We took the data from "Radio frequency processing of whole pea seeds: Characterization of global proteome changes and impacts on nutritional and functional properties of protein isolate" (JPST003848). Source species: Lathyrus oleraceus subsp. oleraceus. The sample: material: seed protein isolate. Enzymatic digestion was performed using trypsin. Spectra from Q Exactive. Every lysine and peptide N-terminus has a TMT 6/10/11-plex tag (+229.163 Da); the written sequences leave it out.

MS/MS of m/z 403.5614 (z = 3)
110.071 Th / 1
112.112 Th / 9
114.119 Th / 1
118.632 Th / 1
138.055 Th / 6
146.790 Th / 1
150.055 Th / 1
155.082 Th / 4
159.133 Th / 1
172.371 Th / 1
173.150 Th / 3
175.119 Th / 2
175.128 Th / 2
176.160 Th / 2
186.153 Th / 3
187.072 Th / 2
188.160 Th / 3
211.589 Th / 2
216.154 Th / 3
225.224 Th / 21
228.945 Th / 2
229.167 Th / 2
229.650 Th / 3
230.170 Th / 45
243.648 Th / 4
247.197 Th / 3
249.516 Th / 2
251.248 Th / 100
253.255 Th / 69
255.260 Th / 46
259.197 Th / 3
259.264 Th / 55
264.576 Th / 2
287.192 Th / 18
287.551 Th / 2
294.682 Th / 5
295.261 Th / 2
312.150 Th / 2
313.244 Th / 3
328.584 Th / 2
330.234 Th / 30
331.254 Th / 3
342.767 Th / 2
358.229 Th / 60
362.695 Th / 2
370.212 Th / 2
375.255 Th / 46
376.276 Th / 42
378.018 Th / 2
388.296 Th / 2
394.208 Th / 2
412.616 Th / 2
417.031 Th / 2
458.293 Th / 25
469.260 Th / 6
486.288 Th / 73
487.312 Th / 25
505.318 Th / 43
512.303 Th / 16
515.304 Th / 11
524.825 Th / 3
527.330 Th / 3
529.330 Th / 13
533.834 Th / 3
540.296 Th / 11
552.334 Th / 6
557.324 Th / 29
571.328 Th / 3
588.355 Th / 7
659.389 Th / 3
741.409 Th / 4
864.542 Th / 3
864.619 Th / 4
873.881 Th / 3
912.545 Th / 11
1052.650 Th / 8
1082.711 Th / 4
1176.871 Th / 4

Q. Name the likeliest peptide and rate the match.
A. GAQAM(+15.99)EK
Probability correct: 0.99

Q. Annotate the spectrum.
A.
230.170 → cleaved tag
259.197 → a1
287.192 → b1
330.234 → a2
358.229 → b2
376.276 → y1
458.293 → a3
469.260 → b3-17
486.288 → b3
487.312 → y2-18
505.318 → y2
529.330 → a4
540.296 → b4-17
557.324 → b4
588.355 → y3-64
659.389 → y4-64

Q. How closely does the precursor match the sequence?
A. Calculated m/z 403.5618 implies an error of -1.1 ppm.

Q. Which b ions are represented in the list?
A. b1, b2, b3 and b4.

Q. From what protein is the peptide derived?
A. Seed biotin-containing protein SBP65 (KIW84_057599, A0A9D4X1H4, Pisum sativum), residues 211 to 217.

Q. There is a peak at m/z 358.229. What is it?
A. m/z 358.229 corresponds to b2, i.e. the first 2 residues (GA), charge 1+.